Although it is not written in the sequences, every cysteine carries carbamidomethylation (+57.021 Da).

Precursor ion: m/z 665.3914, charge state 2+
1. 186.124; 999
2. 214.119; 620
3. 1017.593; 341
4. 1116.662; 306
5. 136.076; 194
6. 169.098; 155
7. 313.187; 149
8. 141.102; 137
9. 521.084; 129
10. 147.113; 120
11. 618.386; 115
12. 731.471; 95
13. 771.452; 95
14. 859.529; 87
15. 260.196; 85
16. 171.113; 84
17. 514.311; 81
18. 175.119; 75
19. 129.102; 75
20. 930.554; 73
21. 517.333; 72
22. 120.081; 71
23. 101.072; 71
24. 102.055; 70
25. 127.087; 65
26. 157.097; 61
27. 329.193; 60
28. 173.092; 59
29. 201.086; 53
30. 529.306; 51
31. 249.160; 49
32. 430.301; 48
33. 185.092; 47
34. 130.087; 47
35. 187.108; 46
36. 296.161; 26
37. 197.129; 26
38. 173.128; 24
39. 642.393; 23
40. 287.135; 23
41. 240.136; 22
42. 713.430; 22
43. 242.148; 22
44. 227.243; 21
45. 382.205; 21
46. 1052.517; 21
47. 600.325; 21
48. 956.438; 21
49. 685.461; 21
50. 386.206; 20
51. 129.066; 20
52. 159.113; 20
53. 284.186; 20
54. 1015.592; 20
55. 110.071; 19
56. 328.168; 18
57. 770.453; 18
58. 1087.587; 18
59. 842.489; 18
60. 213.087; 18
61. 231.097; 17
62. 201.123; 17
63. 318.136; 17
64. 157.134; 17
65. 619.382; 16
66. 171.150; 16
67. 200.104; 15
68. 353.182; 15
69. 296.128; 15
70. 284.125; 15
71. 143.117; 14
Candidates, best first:
1) NVVSAQLTSGLLK - 0.99
Mass error: +1.4 ppm
Intensity explained: 65%
Bond coverage: 10 of 12
Source protein: Alpha-2-macroglobulin (MXAN_2417, Q1D9N6)
Protein's organism: Myxococcus xanthus
Order not shown by the fragments: N1-V2, G10-L11
Fragment annotation: Imm-Q at 101.072; y1-H2O at 129.102; y1-NH3 at 130.087; y1 at 147.113; int. VS-CO at 159.113; int. VS-H2O at 169.098; a2 at 186.124; int. VS at 187.108; int. AQ at 200.104; b2 at 214.119; y2 at 260.196; int. SAQ at 287.135; b3-NH3 at 296.161; b3 at 313.187; b4-H2O at 382.205; int. VSAQ at 386.206; y4 at 430.301; y5 at 517.333; y6 at 618.386; y7 at 731.471; y8-NH3 at 842.489; y8 at 859.529; y9 at 930.554; y10 at 1017.593; y11 at 1116.662
Probably co-isolated: LGADSIQISLPGR (2+), giving b2 at 171.113; y1 at 175.119; b3 at 242.148; y3 at 329.193; y5 at 529.306; y6 at 642.393; y7 at 770.453

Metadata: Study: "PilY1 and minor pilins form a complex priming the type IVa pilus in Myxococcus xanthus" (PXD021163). The sample was taken from Myxococcus xanthus DK 1622. Recorded for this sample: strain: DK1622 derivative. Cleaved with trypsin. The measurements were made on Q Exactive.